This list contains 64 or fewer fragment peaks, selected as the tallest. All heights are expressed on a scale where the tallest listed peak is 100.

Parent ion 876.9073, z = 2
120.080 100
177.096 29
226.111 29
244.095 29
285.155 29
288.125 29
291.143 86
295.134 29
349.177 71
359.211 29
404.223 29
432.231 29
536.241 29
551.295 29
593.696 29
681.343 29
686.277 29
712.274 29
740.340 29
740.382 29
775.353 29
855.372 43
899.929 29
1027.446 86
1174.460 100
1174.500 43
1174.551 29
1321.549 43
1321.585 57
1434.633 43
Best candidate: GGGFLFFGDDLYDSSR
Assignment confidence: good
Modifications: none; Theoretical neutral mass: 1751.7791 Da; Precursor mass error: +11.9 ppm; Cleavages seen: 6 of 15; Stretches of unproven order: G1-F4, G8-D9, D10-D13, S14-R16
Identified fragments:
120.080  immonium F
349.177  y3
432.231  b5
855.372  y7
1027.446  y9
1174.500  y10
1321.585  y11
1434.633  y12

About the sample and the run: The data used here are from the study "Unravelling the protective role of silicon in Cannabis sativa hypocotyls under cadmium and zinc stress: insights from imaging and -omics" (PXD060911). This one is from Cannabis sativa. About 50 mg hypocotyl lysed (PreOmics iST), homogenized, sequentially extracted into 3 cell wall protein fractions, Bradford quantified, 50 µg digested (iST); nanoLC (Eksigent NanoLC-425) coupled to TripleTOF 6600+. Sample details: material: hypocotyl; treatment: cadmium + silicon. Protease used: trypsin. MS instrument: TripleTOF 6600 | fragmentation: CID.